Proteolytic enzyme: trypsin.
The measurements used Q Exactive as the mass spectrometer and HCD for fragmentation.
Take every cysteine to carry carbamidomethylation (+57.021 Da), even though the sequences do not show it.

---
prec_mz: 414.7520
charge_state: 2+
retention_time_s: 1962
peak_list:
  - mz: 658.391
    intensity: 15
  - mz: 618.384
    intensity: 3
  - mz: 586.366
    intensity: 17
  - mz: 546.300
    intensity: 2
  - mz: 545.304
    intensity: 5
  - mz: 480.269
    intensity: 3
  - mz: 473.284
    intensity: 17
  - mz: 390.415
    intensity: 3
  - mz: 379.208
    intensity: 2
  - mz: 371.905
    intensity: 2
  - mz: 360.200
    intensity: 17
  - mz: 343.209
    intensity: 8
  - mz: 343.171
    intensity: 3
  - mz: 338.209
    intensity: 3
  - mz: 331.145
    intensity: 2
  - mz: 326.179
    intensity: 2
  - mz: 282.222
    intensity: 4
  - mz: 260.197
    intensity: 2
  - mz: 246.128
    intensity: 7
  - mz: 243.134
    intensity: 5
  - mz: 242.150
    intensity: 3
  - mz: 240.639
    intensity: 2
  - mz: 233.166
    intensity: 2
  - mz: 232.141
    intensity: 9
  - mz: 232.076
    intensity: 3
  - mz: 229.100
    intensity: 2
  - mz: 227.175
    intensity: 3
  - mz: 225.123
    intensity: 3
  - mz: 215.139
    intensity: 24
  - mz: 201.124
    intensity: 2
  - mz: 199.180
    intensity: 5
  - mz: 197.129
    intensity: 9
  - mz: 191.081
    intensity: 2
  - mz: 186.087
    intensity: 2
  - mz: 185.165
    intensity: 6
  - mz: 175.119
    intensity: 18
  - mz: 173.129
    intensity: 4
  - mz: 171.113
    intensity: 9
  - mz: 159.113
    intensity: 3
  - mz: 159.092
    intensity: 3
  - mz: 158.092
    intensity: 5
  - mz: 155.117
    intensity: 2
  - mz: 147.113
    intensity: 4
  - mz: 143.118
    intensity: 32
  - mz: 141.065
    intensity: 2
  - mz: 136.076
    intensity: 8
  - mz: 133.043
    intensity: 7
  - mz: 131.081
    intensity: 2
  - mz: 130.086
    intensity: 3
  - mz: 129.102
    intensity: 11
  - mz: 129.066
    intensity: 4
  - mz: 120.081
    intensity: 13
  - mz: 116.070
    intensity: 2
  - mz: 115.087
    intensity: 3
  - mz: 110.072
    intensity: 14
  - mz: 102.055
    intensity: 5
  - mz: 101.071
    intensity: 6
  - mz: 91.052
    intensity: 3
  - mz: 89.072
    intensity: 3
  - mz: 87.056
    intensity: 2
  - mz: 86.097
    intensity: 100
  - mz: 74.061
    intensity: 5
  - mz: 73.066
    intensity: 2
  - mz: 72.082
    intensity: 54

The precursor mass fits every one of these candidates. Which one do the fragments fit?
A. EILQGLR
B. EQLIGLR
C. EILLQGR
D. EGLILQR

Answer: C
Looking at matched b and y ions, we get 4 for A, 1 for B, 6 for C and 1 for D.

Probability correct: 95%
Matched peaks:
86.10,L/I immonium
101.07,Q immonium
102.06,a1
158.09,y1-NH3
175.12,y1
186.09,QG internal
199.18,IL-CO internal
215.14,a2
225.12,b2-H2O
227.18,IL internal
232.14,y2
242.15,LQ internal
243.13,b2
338.21,b3-H2O
343.17,y3-NH3
360.20,y3
473.28,y4
586.37,y5